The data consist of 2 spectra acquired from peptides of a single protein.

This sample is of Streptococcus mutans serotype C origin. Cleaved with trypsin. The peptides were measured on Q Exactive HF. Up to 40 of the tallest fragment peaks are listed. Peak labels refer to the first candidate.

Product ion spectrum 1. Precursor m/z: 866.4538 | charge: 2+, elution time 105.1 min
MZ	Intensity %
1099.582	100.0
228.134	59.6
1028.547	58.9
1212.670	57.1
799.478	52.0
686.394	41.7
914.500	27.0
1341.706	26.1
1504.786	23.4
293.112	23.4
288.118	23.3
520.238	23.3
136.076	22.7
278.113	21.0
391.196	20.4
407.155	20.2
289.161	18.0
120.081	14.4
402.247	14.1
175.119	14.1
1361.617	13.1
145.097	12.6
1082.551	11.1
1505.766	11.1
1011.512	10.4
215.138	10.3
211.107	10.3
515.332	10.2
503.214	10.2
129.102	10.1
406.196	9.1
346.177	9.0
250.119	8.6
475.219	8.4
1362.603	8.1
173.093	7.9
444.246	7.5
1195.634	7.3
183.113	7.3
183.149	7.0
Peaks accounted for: 136.076 = immonium Y | 175.119 = y1 | 211.107 = b2-NH3 | 228.134 = b2 | 250.119 = int NY-CO | 278.113 = int NY | 289.161 = y2 | 293.112 = int YE | 391.196 = b3 | 402.247 = y3 | 406.196 = int YEL | 407.155 = int NYE | 503.214 = b4-NH3 | 515.332 = y4 | 520.238 = b4 | 686.394 = y6 | 799.478 = y7 | 914.500 = y8 | 1011.512 = y9-NH3 | 1028.547 = y9 | 1082.551 = y10-NH3 | 1099.582 = y10 | 1195.634 = y11-NH3 | 1212.670 = y11 | 1341.706 = y12 | 1504.786 = y13
ID: INYELANDLGNLLNR
Probability: 99%

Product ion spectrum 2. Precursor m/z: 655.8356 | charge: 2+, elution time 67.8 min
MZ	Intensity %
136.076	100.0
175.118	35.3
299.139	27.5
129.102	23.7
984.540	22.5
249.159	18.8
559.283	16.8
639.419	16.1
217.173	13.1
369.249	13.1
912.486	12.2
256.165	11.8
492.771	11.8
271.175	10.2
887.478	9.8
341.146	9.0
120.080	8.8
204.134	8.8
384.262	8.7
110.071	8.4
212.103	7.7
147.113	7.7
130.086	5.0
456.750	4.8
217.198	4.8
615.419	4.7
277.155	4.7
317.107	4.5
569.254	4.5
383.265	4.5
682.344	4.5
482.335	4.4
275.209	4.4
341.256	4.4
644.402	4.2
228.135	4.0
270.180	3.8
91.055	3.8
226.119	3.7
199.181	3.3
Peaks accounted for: 129.102 = y1-H2O | 130.086 = y1-NH3 | 136.076 = immonium Y | 147.113 = y1 | 204.134 = y2 | 212.103 = int PN | 270.180 = int LVG | 299.139 = a2 | 341.146 = int PNE | 492.771 = y9²⁺ | 569.254 = int PNELD | 644.402 = y6 | 682.344 = int PNELDL | 887.478 = y8 | 984.540 = y9
ID: YYPNELDLVGK
Probability: 99%

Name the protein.
Methionine--tRNA ligase (metG, A0AAX1K2M5).

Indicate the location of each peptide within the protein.
INYELANDLGNLLNR (358-372), YYPNELDLVGK (611-621).

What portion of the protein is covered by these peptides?
Together they cover 26 out of 669 residues (4%).